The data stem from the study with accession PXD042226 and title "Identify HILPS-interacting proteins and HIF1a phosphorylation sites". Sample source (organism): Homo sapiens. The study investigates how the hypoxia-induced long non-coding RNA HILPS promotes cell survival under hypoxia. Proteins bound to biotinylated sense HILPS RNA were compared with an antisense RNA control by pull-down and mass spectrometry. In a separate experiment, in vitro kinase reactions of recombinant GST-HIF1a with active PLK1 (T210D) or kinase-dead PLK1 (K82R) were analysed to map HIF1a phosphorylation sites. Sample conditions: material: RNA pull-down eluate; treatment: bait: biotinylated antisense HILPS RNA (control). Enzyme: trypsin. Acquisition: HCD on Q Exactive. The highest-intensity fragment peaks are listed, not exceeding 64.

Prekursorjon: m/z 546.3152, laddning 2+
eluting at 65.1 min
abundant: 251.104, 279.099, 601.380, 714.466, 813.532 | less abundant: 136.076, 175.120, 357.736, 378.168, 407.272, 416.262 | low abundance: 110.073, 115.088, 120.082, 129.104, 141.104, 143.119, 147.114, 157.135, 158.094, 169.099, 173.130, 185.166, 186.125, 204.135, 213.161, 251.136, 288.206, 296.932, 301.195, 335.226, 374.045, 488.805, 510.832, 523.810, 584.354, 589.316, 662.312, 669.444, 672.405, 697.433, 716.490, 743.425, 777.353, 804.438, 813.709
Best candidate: DYVLK[Carbamidomethyl]QIR
Match confidence: 90%
Other possibilities: none close
Chemical formula: C49H82N14O14 | Calculated monoisotopic mass: 1090.6135 Da | Precursor error: +2.2 ppm | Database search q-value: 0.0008 | Protein match: Acetyl-CoA carboxylase 1 (ACACA, Q13085) | Protein positions: 2298-2305 | Organism: Homo sapiens | Order not fixed by the main ion series: none
Ions assigned:
175.120 → y1
288.206 → y2
416.262 → y3
601.380 → y4
301.195 → y4++
714.466 → y5
357.736 → y5++
813.532 → y6
407.272 → y6++
488.805 → y7++
279.099 → b2
378.168 → b3
804.438 → b6
158.094 → y1-NH3
584.354 → y4-NH3
697.433 → y5-NH3
251.104 → a2
185.166 → internal VL-CO
213.161 → internal VL
136.076 → Y immonium